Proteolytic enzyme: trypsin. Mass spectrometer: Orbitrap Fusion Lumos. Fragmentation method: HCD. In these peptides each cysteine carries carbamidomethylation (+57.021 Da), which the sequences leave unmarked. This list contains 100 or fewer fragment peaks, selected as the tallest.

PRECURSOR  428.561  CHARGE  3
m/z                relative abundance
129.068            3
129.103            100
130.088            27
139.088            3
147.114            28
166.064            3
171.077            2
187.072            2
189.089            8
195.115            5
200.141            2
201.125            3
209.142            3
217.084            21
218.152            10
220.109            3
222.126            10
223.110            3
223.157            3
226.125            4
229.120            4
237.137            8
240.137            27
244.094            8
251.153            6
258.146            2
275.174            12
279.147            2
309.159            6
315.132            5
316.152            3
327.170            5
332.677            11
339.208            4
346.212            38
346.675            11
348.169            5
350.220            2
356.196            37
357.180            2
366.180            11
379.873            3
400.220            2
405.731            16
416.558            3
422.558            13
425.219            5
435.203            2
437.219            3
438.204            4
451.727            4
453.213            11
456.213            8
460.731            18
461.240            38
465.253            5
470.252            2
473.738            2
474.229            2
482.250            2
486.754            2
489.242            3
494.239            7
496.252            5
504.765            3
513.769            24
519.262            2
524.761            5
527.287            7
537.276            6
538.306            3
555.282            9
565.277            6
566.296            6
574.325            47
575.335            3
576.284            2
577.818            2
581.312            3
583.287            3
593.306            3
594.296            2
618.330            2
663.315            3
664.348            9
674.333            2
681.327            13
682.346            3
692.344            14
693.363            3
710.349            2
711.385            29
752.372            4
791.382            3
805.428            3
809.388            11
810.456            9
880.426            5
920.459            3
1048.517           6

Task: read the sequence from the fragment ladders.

Precursor m/z 428.561 at 3+ works out to 1282.661 Da neutral mass.

From a start of water plus a proton (19.018), the y ions read from the C-terminal end:
y1 147.114: +128.096 = K
y2 218.152: +71.038 = A
y3 275.174: +57.022 = G
y4 346.212: +71.038 = A
y5 461.240: +115.028 = D
y6 574.325: +113.085 = L/I
y7 711.385: +137.060 = H
y8 810.456: +99.071 = V
Last y ion to MH+: 473.21 = a gap that this step does not resolve

b ladder (N-terminus first), start = proton (1.007):
b2 258.146: +257.139 = maybe E + K, or R + T; order not shown
b4 474.229: +216.083 = maybe D + T, or E + S; order not shown
b6 710.349: +236.120 = maybe H + V; order not shown

These steps get as far as [gap 257.139][gap 216.083]VHLDAGAK, leaving the gaps open. I and L are not distinguished.

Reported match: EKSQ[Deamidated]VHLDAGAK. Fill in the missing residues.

The gap of 257.139 is EK, calculated 257.138.
The gap of 216.083 is SQ[Deamidated], calculated 216.075.
Whole peptide: calculated 1282.652 Da, measured 1282.661.

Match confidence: 0.99
Annotation:
* 147.114 = y1
* 218.152 = y2
* 275.174 = y3
* 346.212 = y4
* 461.240 = y5
* 574.325 = y6
* 711.385 = y7
* 356.196 = y7++
* 810.456 = y8
* 405.731 = y8++
* 470.252 = y9++
* 513.769 = y10++
* 577.818 = y11++
* 258.146 = b2
* 474.229 = b4
* 710.349 = b6
* 129.103 = y1-H2O
* 130.088 = y1-NH3
* 200.141 = y2-H2O
* 201.125 = y2-NH3
* 504.765 = y10-H2O++
* 240.137 = b2-H2O
* 327.170 = b3-H2O
* 456.213 = b4-H2O
* 555.282 = b5-H2O
* 692.344 = b6-H2O
* 346.675 = b6-H2O++
* 805.428 = b7-H2O
* 920.459 = b8-H2O
* 460.731 = b8-H2O++
* 496.252 = b9-H2O++
* 1048.517 = b10-H2O
* 524.761 = b10-H2O++
* 422.558 = precursor-H2O+++
* 129.068 = int. AG
* 187.072 = int. DA
* 189.089 = int. SQ[Deamidated]-CO
* 209.142 = int. VH-CO
* 217.084 = int. SQ[Deamidated]
* 223.157 = int. HL-CO
* 229.120 = int. Q[Deamidated]V
* 237.137 = int. VH
* 244.094 = int. DAG
* 251.153 = int. HL
* 315.132 = int. DAGA
* 316.152 = int. SQ[Deamidated]V
* 350.220 = int. VHL
* 357.180 = int. LDAG
* 366.180 = int. Q[Deamidated]VH
* 437.219 = int. HLDA
* 453.213 = int. SQ[Deamidated]VH
* 465.253 = int. VHLD